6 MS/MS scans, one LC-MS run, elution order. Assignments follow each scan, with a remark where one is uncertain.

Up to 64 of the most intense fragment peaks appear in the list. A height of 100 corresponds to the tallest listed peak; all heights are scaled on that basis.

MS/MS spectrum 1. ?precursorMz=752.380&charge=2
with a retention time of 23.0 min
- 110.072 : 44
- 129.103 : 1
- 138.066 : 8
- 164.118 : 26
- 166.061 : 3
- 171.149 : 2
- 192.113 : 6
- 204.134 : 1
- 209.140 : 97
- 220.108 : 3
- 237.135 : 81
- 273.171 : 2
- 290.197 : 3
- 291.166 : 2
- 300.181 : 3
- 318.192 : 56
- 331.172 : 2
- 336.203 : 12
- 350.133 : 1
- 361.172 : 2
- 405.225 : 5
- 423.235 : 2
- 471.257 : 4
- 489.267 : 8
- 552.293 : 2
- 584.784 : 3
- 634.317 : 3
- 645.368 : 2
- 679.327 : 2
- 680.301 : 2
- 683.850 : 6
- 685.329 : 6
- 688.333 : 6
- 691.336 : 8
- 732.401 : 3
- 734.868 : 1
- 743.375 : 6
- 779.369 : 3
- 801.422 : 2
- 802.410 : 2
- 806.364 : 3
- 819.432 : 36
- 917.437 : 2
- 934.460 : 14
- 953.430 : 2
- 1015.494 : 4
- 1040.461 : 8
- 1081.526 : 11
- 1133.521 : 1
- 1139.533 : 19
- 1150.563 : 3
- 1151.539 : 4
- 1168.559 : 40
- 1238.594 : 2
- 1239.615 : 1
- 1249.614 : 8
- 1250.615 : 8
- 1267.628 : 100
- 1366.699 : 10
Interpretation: HVVSFDSSRPTSGK - 99%
Peak assignments: 1267.628: y12, 209.140: a2, 237.135: b2, 318.192: b3-H2O, 110.072: immonium H, 1168.559: y11, 819.432: y8, 934.460: y9, 336.203: b3, 1081.526: y10, 1366.699: y13, 1250.615: y12-H2O+i, 489.267: y5, 1249.614: y12-H2O, 683.850: y13²⁺, 743.375: precursor-H2O²⁺, 685.329: b6, 405.225: b4-H2O, 1015.494: b9, 1151.539: y11-NH3, 471.257: y5-H2O, 732.401: y7, 634.317: y12²⁺, 584.784: y11²⁺, 423.235: b4, 679.327: b13²⁺, 645.368: y6, 801.422: y8-H2O, 552.293: b5-H2O, 291.166: y3, 802.410: y8-NH3, 917.437: y9-NH3, 331.172: int SSR, 129.103: y1-H2O, 204.134: y2, 350.133: int SFD

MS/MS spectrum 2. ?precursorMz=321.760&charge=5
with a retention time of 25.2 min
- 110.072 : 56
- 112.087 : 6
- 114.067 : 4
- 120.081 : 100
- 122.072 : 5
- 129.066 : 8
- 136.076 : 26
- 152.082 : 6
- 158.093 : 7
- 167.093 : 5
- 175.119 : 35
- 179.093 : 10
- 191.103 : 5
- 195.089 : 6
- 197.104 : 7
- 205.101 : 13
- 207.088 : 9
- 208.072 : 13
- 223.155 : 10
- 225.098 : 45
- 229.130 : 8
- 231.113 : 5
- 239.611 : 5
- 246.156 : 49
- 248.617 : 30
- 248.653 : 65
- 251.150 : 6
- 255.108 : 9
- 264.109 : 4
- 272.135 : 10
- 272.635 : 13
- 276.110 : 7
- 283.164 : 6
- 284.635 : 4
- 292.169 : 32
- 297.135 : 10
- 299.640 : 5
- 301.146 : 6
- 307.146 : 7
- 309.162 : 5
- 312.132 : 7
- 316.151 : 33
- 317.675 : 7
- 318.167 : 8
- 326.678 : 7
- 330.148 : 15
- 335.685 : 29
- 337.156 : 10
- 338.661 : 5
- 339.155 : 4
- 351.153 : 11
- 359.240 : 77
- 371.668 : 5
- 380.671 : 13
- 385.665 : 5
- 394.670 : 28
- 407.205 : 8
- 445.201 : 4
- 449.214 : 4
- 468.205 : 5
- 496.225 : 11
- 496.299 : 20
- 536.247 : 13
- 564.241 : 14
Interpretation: SHDRYEFSSHIAR - 90%
Peak assignments: 120.081: immonium F, 359.240: y3, 248.653: y4²⁺, 110.072: immonium H, 246.156: y2, 225.098: b2, 175.119: y1, 292.169: y5²⁺, 248.617: b4²⁺, 335.685: y6²⁺, 394.670: b6²⁺, 136.076: immonium Y, 496.299: y4, 330.148: b5²⁺, 564.241: int DRYE, 496.225: b4, 223.155: int HI-CO, 272.135: int DR, 207.088: b2-H2O, 229.130: y2-NH3, 158.093: y1-NH3, 197.104: a2, 326.678: y6-H2O²⁺, 312.132: a3, 112.087: immonium R-NH3, 251.150: int HI, 283.164: y5-H2O²⁺, 385.665: b6-H2O²⁺, 239.611: b4-H2O²⁺, 468.205: b7²⁺, 449.214: int RYE

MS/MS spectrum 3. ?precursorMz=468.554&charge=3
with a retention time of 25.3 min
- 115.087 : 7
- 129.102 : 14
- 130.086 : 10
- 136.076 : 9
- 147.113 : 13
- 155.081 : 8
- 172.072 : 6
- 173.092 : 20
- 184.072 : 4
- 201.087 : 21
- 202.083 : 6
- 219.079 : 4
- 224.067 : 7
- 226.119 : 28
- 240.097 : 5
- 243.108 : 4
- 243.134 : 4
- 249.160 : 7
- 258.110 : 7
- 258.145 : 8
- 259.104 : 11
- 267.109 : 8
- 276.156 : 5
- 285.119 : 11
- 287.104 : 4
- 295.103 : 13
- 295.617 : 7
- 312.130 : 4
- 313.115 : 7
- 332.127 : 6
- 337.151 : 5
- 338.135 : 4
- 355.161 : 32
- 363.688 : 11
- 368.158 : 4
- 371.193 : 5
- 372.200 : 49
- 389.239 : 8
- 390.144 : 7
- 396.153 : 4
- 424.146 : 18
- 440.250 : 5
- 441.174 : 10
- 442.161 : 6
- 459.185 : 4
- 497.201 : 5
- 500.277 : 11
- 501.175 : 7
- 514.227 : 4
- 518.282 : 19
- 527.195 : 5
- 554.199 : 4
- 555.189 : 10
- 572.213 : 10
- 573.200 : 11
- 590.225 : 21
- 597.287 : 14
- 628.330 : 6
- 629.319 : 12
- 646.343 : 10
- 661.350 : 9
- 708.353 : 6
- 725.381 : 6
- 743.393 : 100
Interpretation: AEMSNGAPQELEK - 99%
Peak assignments: 743.393: y6, 372.200: y6²⁺, 355.161: int PQE, 226.119: int PQ, 201.087: b2, 590.225: b6, 173.092: a2, 518.282: y4, 129.102: y1-H2O, 597.287: int PQELE, 147.113: y1, 629.319: y5-NH3, 259.104: int SNG, 363.688: y6-NH3²⁺, 573.200: b6-NH3, 572.213: b6-H2O, 646.343: y5, 130.086: y1-NH3, 389.239: y3, 258.145: y2-H2O, 390.144: int MSNG, 258.110: int QE, 172.072: int NG, 725.381: y6-H2O, 332.127: b3, 628.330: y5-H2O, 202.083: int SN, 371.193: int QEL, 337.151: int PQE-H2O, 240.097: int QE-H2O, 276.156: y2, 219.079: int MS, 243.108: int NGA, 243.134: int EL, 184.072: int SN-H2O

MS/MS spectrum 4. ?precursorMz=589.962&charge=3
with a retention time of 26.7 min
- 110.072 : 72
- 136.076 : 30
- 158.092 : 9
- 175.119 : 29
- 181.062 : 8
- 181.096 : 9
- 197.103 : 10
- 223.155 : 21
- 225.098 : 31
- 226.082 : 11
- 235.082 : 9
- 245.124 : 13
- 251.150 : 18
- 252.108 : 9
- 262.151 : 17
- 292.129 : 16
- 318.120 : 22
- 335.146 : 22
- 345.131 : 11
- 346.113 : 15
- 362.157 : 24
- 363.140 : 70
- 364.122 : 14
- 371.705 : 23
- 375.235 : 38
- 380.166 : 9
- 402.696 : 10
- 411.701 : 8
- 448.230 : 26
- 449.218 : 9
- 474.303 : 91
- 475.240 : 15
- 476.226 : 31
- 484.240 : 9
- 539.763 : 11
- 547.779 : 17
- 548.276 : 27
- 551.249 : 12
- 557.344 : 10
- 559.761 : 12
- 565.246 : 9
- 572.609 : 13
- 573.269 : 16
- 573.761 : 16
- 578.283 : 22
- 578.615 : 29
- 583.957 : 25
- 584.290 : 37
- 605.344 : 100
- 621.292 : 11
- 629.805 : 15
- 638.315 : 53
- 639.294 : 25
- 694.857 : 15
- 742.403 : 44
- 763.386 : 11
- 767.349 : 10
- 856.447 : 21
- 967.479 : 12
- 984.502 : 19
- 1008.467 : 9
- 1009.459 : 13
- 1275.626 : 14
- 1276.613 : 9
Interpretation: QNHIYQQNHMVLSR - 99%
Peak assignments: 605.344: y5, 474.303: y4, 110.072: immonium H, 363.140: b3-NH3, 638.315: y10²⁺, 742.403: y6, 375.235: y3, 584.290: precursor-NH3³⁺, 225.098: b2-H2O, 476.226: b4-NH3, 136.076: immonium Y, 175.119: y1, 548.276: y9-NH3²⁺, 583.957: precursor-H2O³⁺, 639.294: b5-NH3, 362.157: b3-H2O, 371.705: y6²⁺, 223.155: int HI-CO, 856.447: y7, 984.502: y8, 251.150: int HI, 547.779: y9-H2O²⁺, 262.151: y2, 573.269: b9-H2O²⁺, 573.761: b9-NH3²⁺, 292.129: int YQ, 629.805: y10-NH3²⁺, 694.857: y11²⁺, 475.240: b4-H2O, 1275.626: y10, 245.124: y2-NH3, 967.479: y8-NH3, 226.082: b2-NH3, 763.386: y12²⁺, 767.349: b6-NH3, 380.166: b3, 484.240: y8-NH3²⁺, 158.092: y1-NH3, 1008.467: b8-H2O, 252.108: int NH

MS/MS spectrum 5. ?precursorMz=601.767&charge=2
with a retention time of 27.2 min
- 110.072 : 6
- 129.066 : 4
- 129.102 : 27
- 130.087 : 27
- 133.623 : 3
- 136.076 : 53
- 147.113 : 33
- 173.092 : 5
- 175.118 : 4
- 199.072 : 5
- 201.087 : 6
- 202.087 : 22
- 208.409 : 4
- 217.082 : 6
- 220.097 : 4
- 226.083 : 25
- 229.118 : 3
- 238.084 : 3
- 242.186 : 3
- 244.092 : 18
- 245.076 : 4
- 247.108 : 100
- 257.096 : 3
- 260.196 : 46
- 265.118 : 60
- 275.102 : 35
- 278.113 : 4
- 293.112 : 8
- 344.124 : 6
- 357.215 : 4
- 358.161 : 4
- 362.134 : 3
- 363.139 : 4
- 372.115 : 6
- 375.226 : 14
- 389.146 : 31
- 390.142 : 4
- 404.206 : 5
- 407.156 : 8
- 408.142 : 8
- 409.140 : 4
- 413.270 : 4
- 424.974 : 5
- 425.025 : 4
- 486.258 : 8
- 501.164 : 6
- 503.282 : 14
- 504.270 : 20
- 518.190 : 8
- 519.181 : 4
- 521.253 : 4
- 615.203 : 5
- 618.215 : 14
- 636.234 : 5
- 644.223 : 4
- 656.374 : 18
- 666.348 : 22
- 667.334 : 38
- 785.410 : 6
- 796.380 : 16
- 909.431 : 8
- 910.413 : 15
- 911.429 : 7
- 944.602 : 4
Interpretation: EYNEYEN[+0.9840]IK - 99%
Peak assignments: 265.118: a2, 136.076: immonium Y, 260.196: y2, 667.334: y5, 275.102: b2-H2O, 147.113: y1, 389.146: b3-H2O, 129.102: y1-H2O, 130.087: y1-NH3, 226.083: int NE-H2O, 504.270: y4, 244.092: int NE, 796.380: y6, 910.413: y7, 375.226: y3, 486.258: y4-H2O, 408.142: int YEN[+0.9840], 293.112: b2, 518.190: b4-H2O, 407.156: b3, 217.082: int EN[+0.9840]-CO, 357.215: y3-H2O, 245.076: int EN[+0.9840], 278.113: int YN, 358.161: int EN[+0.9840]I, 519.181: b4-NH3, 242.186: y2-H2O, 229.118: int N[+0.9840]I

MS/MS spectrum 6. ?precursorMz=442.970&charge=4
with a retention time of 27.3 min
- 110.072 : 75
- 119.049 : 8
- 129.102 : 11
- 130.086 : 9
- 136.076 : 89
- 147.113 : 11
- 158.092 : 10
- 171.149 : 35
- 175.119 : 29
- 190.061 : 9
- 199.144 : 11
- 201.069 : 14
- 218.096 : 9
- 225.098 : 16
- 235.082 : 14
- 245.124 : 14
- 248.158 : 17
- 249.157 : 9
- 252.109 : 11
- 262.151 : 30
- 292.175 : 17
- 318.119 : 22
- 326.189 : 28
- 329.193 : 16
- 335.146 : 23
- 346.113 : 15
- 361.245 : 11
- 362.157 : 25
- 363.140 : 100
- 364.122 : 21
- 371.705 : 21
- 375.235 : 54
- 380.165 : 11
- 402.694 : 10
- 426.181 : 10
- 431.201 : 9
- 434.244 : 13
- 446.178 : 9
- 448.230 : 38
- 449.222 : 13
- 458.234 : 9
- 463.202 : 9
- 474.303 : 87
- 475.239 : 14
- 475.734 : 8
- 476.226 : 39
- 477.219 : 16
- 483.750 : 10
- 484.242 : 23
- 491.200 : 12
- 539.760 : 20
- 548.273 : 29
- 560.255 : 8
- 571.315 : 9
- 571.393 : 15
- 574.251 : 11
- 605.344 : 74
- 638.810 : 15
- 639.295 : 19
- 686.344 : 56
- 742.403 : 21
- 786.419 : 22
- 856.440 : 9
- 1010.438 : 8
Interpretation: QNHIYQ[+0.9840]QNHMVLSR - 50%; else QNHIYQQ[+0.9840]NHMVLSR - 40%; else QNHIYQQN[+0.9840]HMVLSR - 10%
Same sequence; the site is what is uncertain.
Peak assignments for the first candidate: 363.140: b3-NH3, 136.076: immonium Y, 474.303: y4, 110.072: immonium H, 605.344: y5, 686.344: y11-H2O²⁺, 375.235: y3, 476.226: b4-NH3, 262.151: y2, 548.273: y9-H2O²⁺, 175.119: y1, 362.157: b3-H2O, 484.242: y8-NH3²⁺, 371.705: y6²⁺, 742.403: y6, 225.098: b2-H2O, 638.810: y10²⁺, 245.124: y2-NH3, 475.239: b4-H2O, 252.109: int NH, 380.165: b3, 574.251: b9-NH3²⁺, 483.750: y8-H2O²⁺, 158.092: y1-NH3, 856.440: y7, 1010.438: b8-NH3

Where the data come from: The sample was prepared from Homo sapiens. The peptides come from proteins digested with trypsin. MS/MS fragmentation: HCD.